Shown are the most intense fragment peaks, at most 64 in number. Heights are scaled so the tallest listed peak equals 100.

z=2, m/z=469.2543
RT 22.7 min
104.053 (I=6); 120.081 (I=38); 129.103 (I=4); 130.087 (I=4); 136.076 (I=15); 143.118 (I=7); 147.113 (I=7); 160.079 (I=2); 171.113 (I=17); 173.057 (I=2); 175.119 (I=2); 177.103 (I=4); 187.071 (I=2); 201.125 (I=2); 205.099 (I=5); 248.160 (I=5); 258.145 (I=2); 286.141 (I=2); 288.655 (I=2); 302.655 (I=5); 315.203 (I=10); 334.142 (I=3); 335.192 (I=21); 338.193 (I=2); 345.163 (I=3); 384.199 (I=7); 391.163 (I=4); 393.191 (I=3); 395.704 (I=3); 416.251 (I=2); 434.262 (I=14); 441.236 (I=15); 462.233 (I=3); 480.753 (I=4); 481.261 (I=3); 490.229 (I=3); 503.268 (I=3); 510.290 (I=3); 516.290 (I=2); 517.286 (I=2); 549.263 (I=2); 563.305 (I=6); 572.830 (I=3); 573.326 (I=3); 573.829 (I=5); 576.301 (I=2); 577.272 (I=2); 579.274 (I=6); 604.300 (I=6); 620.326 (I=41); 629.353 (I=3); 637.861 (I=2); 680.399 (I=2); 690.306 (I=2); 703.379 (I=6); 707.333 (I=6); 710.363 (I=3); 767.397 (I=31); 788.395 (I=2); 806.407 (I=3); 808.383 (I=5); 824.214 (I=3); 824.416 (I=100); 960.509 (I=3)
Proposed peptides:
  IGFGEVSTK (99%)
PTMs: none
Precursor mass error: +2.6 ppm
Matched intensity: 67%
Bonds covered: 8 of 8
Protein: fumarylacetoacetase (Celly_2655, F0R9X7)
Residues the ladder does not order: none
Ions assigned: 824.416 (y8), 620.326 (y6), 120.081 (imm(F)), 767.397 (y7), 335.192 (y3), 171.113 (b2), 434.262 (y4), 143.118 (a2), 147.113 (y1), 384.199 (y7²⁺), 563.305 (y5), 205.099 (internal GF), 248.160 (y2), 391.163 (internal GFGE), 129.103 (y1-H2O), 130.087 (y1-NH3), 177.103 (internal GF-CO), 806.407 (y8-H2O), 334.142 (internal FGE), 286.141 (internal GEV), 187.071 (internal GE), 416.251 (y4-H2O)
Probable second peptide in the scan: RFHYVSLGMPAK, 3+, precursor 469.25. Ions: 315.203 (y3), 441.236 (b3), 503.268 (y5), 604.300 (b4), 703.379 (y7), 960.509 (b8)

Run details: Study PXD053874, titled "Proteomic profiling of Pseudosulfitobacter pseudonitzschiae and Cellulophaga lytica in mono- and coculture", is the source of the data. Species in the dataset: Cellulophaga lytica and Pseudosulfitobacter pseudonitzschiae. Experimental condition: material: cells from agar colonies; medium: RMAR agar (1.2% agar). Peptides were generated by digestion with trypsin. The instrument was Orbitrap Exploris 480, and the fragmentation method was HCD.